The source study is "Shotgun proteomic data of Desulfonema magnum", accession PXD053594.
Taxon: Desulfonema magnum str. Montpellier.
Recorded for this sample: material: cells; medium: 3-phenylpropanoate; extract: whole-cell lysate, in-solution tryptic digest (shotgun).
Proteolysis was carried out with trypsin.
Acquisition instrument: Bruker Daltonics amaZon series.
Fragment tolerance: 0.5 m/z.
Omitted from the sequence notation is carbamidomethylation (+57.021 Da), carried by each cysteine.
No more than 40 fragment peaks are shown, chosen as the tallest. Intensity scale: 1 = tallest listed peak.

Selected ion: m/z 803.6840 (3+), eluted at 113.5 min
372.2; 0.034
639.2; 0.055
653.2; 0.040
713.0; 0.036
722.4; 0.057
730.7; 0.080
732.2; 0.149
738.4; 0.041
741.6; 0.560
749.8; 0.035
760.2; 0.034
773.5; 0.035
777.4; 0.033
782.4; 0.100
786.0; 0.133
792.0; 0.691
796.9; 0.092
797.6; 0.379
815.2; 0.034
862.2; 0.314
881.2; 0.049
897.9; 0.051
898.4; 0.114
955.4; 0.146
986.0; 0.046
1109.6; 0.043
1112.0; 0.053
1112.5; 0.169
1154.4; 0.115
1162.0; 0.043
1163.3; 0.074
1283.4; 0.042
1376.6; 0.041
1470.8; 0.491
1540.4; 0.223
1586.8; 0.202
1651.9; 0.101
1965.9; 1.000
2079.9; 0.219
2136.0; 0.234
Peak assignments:
  862.2 y14^2
  897.9 y15^2 +A
  955.4 y16^2 +N
  1965.9 y17 +G
  2136.0 y19 +GL
  713.0 y19^3
  1112.0 y20^2 +S
  741.6 y20^3
  1376.6 b14
  732.2 b15^2 or y12^2
  796.9 y13^2 or b16^2
Interpretation: VSSGLGNAMEGIEMSELREEDR - 0.90
Monoisotopic mass: 2408.0948 Da
Matched intensity: 42%
Cleavages seen: 7 of 21
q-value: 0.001
Source protein: Pyridoxal 5'-phosphate synthase subunit PdxS (pdxS, A0A975GRR1)
Position in protein: 266-287
Organism: Desulfonema magnum
Observed mass: 2408.030 Da
Order taken from the database: V1-S2, G4-L5, M9-M14, S15-R22